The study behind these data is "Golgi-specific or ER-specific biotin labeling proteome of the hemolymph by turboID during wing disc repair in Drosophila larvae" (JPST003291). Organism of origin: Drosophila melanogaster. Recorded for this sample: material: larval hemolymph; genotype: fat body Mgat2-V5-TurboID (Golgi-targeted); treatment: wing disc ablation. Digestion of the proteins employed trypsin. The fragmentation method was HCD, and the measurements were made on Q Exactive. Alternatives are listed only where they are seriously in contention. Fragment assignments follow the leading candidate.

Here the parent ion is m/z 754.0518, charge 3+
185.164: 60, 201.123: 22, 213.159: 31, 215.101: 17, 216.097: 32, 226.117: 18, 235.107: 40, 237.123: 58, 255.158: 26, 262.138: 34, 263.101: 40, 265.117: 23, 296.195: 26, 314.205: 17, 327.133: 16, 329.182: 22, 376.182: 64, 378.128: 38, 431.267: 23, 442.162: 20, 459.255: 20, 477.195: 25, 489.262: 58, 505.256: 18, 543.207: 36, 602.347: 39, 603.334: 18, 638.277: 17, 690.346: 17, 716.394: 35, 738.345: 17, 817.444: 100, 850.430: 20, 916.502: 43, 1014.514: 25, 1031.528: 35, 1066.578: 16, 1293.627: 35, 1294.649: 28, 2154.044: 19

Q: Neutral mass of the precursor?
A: Subtract 1.00728 from the m/z and multiply the result by 3: 2259.134 Da.

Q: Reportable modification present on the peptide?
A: No modifications to list.

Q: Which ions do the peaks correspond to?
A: 262.138 y2 +DK | 376.182 y3 +N | 489.262 y4 +L | 602.347 y5 +L | 716.394 y6 +N | 817.444 y7 +T | 916.502 y8 +V | 1031.528 y9 +D | 1293.627 y11 +DF | 213.159 b2 +LV | 314.205 b3 +T | 1014.514 y9-NH3 | 296.195 b3-H2O | 459.255 b4-H2O | 850.430 b7-H2O | 185.164 a2 | 201.123 int(VT) | 215.101 int(VD) | 216.097 int(TN) | 235.107 int(DF-CO) | 237.123 int(TY-CO) | 263.101 int(DF) | 265.117 int(TY) | 327.133 int(YY) | 329.182 int(TNL) | 378.128 int(DFD) | 442.162 int(YYD) | 477.195 int(VDFD) | 543.207 int(TYYD)

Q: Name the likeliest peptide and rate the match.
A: LVTYYDIVDFDVTNLLNDK (0.99)